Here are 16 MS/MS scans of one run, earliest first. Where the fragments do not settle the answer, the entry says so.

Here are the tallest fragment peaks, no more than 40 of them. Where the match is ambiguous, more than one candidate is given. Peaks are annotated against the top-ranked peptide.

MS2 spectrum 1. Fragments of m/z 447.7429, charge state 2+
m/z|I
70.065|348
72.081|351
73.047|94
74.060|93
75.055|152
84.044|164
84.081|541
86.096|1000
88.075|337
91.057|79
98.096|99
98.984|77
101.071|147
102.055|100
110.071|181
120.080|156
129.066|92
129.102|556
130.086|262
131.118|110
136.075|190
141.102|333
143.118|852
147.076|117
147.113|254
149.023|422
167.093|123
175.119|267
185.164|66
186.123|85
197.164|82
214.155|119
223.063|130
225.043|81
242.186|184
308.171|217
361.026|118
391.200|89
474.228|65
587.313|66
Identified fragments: -
Top candidate: unassigned

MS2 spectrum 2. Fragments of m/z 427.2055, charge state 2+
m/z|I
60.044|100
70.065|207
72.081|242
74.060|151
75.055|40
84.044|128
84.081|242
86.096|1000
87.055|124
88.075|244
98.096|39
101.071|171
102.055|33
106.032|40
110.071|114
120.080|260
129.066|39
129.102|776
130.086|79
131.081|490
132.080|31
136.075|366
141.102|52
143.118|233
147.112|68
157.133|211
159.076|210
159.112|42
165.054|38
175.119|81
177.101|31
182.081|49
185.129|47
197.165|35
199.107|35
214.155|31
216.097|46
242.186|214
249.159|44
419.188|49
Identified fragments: -
Top candidate: unidentified

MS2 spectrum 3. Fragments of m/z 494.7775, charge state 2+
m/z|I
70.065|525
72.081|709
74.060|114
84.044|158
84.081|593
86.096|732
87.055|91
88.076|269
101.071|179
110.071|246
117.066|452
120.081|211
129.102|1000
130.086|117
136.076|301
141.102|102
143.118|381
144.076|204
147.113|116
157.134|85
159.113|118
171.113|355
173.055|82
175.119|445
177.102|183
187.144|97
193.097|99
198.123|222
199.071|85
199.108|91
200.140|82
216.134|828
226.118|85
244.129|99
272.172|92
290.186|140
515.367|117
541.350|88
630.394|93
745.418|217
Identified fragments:
216.13 a2+
86.10 L/I immonium
72.08 V immonium
84.08 K-NH3 immonium
117.07 a1+
175.12 y1+
745.42 y6+
515.37 y4+
244.13 b2+
630.39 y5+
226.12 b2-H2O+
Top candidate: (+57.02)-SVDDVIKR 35% or anything else 65%

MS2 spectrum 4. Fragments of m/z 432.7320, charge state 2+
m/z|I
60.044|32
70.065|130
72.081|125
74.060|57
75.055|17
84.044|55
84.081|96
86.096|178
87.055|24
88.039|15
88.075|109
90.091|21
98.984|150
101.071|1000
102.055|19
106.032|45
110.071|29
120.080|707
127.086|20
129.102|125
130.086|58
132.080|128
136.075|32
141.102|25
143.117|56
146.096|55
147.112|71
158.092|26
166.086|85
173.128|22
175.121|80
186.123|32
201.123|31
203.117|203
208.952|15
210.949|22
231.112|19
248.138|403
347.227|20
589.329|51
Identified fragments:
101.07 a1+
120.08 F immonium
248.14 a2+
86.10 L/I immonium
129.10 y1-H2O+
84.08 K-NH3 immonium
147.11 y1+
130.09 y1-NH3+
84.04 Q-NH3 immonium
589.33 y6+
60.04 S immonium
201.12 int(SL)
173.13 int(SL-CO)
347.23 y3+
Top candidate: (+57.02)-AFGGQSLK 35% or anything else 65%

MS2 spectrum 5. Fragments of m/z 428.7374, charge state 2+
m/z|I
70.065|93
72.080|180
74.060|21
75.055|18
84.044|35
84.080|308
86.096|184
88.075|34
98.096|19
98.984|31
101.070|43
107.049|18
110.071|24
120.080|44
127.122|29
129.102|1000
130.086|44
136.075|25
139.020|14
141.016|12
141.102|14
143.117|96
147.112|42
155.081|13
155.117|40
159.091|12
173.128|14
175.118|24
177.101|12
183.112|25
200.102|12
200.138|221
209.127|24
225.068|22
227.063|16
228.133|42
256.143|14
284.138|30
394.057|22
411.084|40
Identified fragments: -
Top candidate: none found

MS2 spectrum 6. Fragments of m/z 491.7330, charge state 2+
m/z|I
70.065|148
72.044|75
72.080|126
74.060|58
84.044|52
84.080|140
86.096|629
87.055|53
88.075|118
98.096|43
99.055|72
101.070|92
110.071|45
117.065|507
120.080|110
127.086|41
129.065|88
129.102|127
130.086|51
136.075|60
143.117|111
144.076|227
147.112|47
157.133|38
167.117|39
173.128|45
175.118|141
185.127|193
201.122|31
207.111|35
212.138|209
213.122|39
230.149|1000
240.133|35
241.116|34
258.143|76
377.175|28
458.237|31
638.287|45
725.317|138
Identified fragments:
230.15 a2+
86.10 L/I immonium
117.07 a1+
175.12 y1+
725.32 y6+
120.08 F immonium
258.14 b2+
87.06 N immonium
173.13 int(LS-CO)
638.29 y5+
240.13 b2-H2O+
201.12 int(LS)
377.18 y3+
Top candidate: (+57.02)-SLSFNSDR 50% or anything else 50%

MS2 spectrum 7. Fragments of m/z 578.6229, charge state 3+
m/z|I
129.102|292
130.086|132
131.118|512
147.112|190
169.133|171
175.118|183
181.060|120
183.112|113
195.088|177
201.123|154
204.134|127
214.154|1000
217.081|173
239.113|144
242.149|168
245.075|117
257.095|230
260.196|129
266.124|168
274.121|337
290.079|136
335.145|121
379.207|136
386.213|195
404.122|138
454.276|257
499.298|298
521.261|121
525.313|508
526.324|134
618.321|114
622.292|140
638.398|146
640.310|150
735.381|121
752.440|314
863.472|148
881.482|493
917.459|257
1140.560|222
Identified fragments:
214.15 a2+
499.30 y4+
1140.56 y10+
386.21 y3+
175.12 y1+
242.15 b2+
Top candidate: (+57.02)-ALSQHPTVNDDLPNR 40% or anything else 60%

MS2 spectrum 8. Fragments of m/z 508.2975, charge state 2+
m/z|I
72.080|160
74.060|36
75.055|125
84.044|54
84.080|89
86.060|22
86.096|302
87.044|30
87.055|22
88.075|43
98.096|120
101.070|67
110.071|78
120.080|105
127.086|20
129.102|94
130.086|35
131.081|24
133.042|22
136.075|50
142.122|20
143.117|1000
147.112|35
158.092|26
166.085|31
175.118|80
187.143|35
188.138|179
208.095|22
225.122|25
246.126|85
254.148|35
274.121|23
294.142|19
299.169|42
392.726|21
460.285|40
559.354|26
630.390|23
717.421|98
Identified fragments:
143.12 a1+
86.10 L/I immonium
72.08 V immonium
717.42 y7+
175.12 y1+
101.07 Q immonium
84.04 Q-NH3 immonium
299.17 b2+
460.29 y4+
74.06 T immonium
559.35 y5+
158.09 y1-NH3+
630.39 y6+
Top candidate: (+57.02)-IQSAVATLR 75% or anything else 25%

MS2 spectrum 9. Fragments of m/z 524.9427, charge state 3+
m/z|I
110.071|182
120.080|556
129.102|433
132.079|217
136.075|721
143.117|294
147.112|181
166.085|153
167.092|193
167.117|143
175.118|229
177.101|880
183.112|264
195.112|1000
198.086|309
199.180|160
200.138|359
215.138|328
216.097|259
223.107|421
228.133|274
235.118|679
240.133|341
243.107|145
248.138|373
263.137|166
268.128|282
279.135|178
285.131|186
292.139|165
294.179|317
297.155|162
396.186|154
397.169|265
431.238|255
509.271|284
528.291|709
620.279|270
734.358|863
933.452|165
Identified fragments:
136.08 Y immonium
528.29 y4+
120.08 F immonium
129.10 y1-H2O+
200.14 a2+
294.18 y2+
509.27 b4-H2O+
228.13 b2+
397.17 b3-NH3+
431.24 y3+
110.07 H immonium
147.11 y1+
933.45 y7+
396.19 b3-H2O+
Top candidate: QVE(+57.02)ILNQYPHFK 65% or (+57.02)-QVEILNQYPHFK 10% or anything else 25%
The doubt is over which residue is modified.

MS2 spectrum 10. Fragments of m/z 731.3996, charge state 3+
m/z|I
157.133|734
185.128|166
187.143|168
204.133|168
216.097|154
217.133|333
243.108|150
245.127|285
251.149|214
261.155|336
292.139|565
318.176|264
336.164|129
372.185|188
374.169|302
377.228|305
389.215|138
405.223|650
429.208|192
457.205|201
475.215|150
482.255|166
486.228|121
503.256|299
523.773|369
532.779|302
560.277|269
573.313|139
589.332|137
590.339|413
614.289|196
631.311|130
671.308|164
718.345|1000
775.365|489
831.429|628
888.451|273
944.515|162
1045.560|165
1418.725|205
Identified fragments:
718.35 y7+
157.13 a2+
831.43 y8+
590.34 int(PGH(+57.02)LK)
261.16 y3+
217.13 int(PF-CO)
374.17 int(PFE)
503.26 y5+
245.13 int(PF)
1418.73 y13+
614.29 y6-NH3+
372.19 y4-NH3+
204.13 y2+
185.13 b2+
1045.56 y10+
944.52 y9+
216.10 int(SQ)
475.22 int(PFET)
243.11 int(QN)
389.22 y4+
631.31 y6+
486.23 y5-NH3+
Top candidate: ALPGH(+57.02)LKPFETLLSQNQGGK 45% or (+57.02)-ALPGHLKPFETLLSQNQGGK 15% or ALPGHLK(+57.02)PFETLLSQNQGGK 10% or anything else 30%
The doubt is over which residue is modified.

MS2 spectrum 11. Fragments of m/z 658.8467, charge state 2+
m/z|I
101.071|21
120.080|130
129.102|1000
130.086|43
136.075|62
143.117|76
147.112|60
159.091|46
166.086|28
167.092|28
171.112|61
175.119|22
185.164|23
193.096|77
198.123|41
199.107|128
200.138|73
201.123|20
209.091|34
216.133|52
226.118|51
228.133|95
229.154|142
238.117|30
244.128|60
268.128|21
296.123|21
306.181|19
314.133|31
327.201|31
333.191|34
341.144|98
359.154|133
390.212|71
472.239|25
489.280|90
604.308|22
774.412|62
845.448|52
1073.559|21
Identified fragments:
129.10 a1+
359.15 b3+
341.14 b3-H2O+
489.28 y4+
143.12 int(GL-CO)
390.21 y3+
774.41 y7+
171.11 int(GL)
244.13 b2+
147.11 y1+
845.45 y8+
216.13 a2+
226.12 b2-H2O+
159.09 W immonium
130.09 y1-NH3+
333.19 y2+
472.24 b4+
604.31 y5+
1073.56 y10+
Top candidate: (+57.02)-VSDLAGLDVGWK 75% or anything else 25%

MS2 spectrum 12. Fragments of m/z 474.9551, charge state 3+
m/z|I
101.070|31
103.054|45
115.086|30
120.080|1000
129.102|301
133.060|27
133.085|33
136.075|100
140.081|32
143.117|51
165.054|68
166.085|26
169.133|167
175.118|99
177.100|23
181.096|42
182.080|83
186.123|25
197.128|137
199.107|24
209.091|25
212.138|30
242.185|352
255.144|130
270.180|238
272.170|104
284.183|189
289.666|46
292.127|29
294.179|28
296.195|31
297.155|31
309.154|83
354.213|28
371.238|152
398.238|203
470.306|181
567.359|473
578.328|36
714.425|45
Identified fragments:
120.08 F immonium
567.36 y5+
242.19 a2+
129.10 a1+
270.18 b2+
398.24 b3+
284.18 y5++
470.31 y4+
169.13 int(PV-CO)
371.24 y3+
197.13 int(PV)
255.14 y2-NH3+
272.17 y2+
175.12 y1+
714.43 y6+
181.10 int(PT-H2O)
578.33 b5-H2O+
296.20 int(PVV)
101.07 Q immonium
354.21 y3-NH3+
186.12 y3++
199.11 int(PT)
Top candidate: (+57.02)-VLQPTIFPVVPR 70% or anything else 30%

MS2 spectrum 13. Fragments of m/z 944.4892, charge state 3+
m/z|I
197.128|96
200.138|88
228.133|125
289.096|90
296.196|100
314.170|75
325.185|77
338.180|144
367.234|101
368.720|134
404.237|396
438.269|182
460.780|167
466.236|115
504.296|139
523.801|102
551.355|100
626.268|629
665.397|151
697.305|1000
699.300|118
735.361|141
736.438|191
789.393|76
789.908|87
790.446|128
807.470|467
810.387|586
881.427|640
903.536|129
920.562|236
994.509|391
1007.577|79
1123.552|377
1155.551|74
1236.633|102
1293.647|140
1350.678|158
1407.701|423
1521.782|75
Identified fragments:
697.31 y5+
881.43 y7+
626.27 y4+
810.39 y6+
807.47 b8+
1407.70 y13+
404.24 b8++
994.51 y8+
1123.55 y9+
920.56 b9+
736.44 b7+
438.27 int(PVVAA)
460.78 b9++
1350.68 y12+
665.40 b6+
338.18 y2+
1293.65 y11+
504.30 b10++
368.72 b7++
790.45 b8-NH3+
228.13 int(LGG)
466.24 y3+
523.80 b11-H2O++
1236.63 y10+
367.23 int(PVVA)
296.20 int(PVV)
551.36 int(PVVAAI)
197.13 int(PV)
289.10 int(C(+57.02)Q)
1007.58 b10+
314.17 int(ELA)
1521.78 b16-NH3+
Top candidate: (+57.02)-SPKPVVAAISGSC(+57.02)LGGGLELAIAC(+57.02)QYR 65% or anything else 35%

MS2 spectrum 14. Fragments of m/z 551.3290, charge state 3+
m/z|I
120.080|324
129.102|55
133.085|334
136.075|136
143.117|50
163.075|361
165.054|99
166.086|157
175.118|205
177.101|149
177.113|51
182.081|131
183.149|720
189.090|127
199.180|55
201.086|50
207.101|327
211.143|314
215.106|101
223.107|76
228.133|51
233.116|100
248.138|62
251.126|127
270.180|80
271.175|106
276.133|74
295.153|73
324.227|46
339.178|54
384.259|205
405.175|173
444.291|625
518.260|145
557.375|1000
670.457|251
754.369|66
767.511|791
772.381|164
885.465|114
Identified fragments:
557.38 y5+
767.51 y7+
183.15 int(LP-CO)
444.29 y4+
211.14 int(LP)
670.46 y6+
384.26 y7++
175.12 y1+
772.38 b7+
885.47 b8+
271.18 y2-NH3+
270.18 int(LGV)
754.37 b7-H2O+
201.09 int(AE)
324.23 int(LPI)
Top candidate: (+57.02)-SKAEELGLPILGVLR 25% or anything else 75%

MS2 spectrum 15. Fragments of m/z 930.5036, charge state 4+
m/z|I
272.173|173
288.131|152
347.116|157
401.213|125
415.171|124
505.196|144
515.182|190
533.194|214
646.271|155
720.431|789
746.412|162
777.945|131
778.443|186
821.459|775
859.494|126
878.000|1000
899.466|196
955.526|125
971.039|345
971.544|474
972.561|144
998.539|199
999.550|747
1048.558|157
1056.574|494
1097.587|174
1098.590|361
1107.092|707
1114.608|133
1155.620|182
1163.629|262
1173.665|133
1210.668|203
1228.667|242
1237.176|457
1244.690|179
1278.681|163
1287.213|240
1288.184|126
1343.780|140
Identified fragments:
878.00 y16++
720.43 y13++
821.46 y15++
999.55 y18++
1107.09 y20++
1056.57 y19++
971.54 y17++ isotope
1237.18 y22++
1098.59 y20-NH3++
971.04 y17++
1163.63 y21++
1228.67 y22-NH3++
533.19 b5+
1210.67 y11-NH3+
899.47 y8-NH3+
515.18 b5-H2O+
778.44 y14++ isotope
1097.59 y10-NH3+
347.12 b4+
646.27 b6+
505.20 a5+
777.95 y14++
Top candidate: SGSDWILNGSKVFITNGWLSDLVIVVAVTNREAR selected as M+2 80% or SGSDWILN(+0.98)GSKVFITNGWLSDLVIVVAVTNREAR selected as M+1 5%
The 1 Da shift has two readings: isotope or deamidation.

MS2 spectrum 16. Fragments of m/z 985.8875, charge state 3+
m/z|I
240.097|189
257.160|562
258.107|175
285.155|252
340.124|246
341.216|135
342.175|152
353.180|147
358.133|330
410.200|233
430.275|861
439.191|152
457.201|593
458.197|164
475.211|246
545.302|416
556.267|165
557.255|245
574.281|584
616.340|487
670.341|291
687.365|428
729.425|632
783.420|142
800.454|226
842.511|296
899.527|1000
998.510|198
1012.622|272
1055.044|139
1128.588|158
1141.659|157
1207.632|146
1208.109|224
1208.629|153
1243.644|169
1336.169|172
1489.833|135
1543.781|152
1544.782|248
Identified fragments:
899.53 b9+
430.28 y4+
729.43 y7+
457.20 b5-H2O+
574.28 b6+
616.34 y6+
687.37 b7+
545.30 y5+
358.13 b4-H2O+
842.51 y8+
1012.62 y10+
285.16 int(NLG)
475.21 b5+
800.45 b8+
258.11 int(ADA)
556.27 b6-H2O+
1141.66 y11+
342.18 int(NNL)
341.22 int(LGGL)
Top candidate: (+57.02)-SGSSVVLIVNNLGGLSFLELGIIADAAIR 25% or anything else 75%

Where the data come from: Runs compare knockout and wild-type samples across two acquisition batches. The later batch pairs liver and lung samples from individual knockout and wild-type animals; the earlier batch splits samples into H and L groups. Experimental condition: genotype: wild type. Proteins were digested with trypsin. Note that fragmentation was by HCD.